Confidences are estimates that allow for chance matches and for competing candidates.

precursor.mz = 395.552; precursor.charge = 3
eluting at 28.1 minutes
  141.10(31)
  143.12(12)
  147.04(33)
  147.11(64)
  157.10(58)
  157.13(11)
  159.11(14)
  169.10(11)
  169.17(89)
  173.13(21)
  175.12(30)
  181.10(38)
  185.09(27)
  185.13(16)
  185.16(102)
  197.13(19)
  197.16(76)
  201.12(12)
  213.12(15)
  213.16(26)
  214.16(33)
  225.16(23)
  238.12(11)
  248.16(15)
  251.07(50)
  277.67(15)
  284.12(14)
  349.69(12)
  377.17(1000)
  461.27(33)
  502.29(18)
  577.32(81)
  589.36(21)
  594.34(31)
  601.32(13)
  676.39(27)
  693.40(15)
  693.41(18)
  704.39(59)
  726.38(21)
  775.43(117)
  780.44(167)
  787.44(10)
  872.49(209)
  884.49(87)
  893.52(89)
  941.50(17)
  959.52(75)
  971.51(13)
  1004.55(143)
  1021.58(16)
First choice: YQISVNK[Methyl]YR - 85%
Modifications: methylation on K7; Calculated monoisotopic mass: 1183.6350 Da; Intensity explained: 16%; From protein: Fibrinogen beta chain (FGB, P02675); Protein positions: 368-376; Organism: Homo sapiens; Residues the ladder does not order: N6-Y8
Peak labels:
y1 175.12
y4 594.34
y5 693.40
y6 780.44
y7 893.52
y8 1021.58
y8-NH3 1004.55
y8-H2O++ 502.29

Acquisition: The biological source of the sample is Homo sapiens. Sample details: material: laser-microdissected glomeruli (FFPE kidney biopsy); clinical group: C3 glomerulonephritis. Enzyme used for proteolysis: trypsin.